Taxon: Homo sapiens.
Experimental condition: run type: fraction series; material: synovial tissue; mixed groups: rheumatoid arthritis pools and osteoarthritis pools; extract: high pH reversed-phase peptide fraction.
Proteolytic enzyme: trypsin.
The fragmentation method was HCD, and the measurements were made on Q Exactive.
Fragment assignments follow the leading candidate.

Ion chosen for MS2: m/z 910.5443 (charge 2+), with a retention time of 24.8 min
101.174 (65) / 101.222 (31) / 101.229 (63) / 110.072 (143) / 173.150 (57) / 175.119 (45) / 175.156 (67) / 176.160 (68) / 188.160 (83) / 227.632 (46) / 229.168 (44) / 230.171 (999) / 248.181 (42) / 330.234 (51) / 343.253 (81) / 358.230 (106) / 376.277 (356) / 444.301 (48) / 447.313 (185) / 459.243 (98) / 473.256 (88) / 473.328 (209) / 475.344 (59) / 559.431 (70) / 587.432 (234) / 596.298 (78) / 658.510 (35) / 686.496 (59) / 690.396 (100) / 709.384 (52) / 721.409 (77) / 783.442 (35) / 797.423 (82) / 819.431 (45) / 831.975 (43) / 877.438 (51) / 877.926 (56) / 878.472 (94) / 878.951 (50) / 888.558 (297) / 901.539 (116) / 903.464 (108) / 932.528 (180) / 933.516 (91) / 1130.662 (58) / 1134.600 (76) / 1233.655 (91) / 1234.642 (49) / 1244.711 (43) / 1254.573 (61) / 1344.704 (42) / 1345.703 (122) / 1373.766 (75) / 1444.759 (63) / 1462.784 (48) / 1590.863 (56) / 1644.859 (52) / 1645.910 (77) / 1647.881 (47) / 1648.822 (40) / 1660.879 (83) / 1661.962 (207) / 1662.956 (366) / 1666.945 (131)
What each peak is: 230.171 [cleaved tag]; 376.277 [y1]; 447.313 [y2]; 559.431 [a1]; 587.432 [b1]; 658.510 [a2]; 686.496 [b2]; 690.396 [y4]; 819.431 [y5]; 888.558 [b4]; 901.539 [p-18^2]; 932.528 [y6]; 1134.600 [y8]; 1233.655 [y9]; 1244.711 [b7]; 1373.766 [b8]
Best hit: (+229.16)-K(+229.16)VSDLENEAK(+229.16)
Match probability: 99%
Other possibilities: nothing close
Elemental formula: C71[13C]12H141N16[15N]3O25 | Calculated mass: 1819.0660 Da | Explained intensity: 44% | Cleavages seen: 8 of 9 | Taxon: Homo sapiens | Order taken from the database: S3-D4